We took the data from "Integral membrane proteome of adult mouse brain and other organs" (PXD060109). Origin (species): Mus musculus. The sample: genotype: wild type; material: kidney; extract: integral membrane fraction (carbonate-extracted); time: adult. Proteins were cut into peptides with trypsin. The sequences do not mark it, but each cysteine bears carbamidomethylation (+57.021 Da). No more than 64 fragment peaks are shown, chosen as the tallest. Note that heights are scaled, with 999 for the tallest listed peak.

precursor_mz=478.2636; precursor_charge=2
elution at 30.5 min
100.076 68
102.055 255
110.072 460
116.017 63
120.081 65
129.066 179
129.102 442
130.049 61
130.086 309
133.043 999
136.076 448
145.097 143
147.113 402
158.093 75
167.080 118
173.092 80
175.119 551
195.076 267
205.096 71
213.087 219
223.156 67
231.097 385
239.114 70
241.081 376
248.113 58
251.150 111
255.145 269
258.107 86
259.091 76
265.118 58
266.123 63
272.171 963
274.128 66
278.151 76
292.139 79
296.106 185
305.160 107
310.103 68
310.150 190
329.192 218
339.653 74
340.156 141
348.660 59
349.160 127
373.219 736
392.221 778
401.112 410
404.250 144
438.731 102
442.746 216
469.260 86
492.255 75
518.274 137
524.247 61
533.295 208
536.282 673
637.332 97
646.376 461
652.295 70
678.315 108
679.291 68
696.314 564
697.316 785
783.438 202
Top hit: ATHLESGLK
Conf.: very strong, 99%
PTMs: none
Theoretical neutral mass: 954.5134 Da
Precursor error: -0.8 ppm
Share of listed intensity explained: 30%
Bonds covered: 6 of 8
Species: Mus musculus
Annotated peaks: immonium E at 102.06; immonium H at 110.07; y1-18 at 129.10; y1-17 at 130.09; a2 at 145.10; y1 at 147.11; b2 at 173.09; b3-18 at 292.14; b3 at 310.15; y7^2 at 392.22; y4 at 404.25; y8^2 at 442.75; p-18^2 at 469.26; y5 at 533.30; y6 at 646.38; b7-18 at 678.32; y7 at 783.44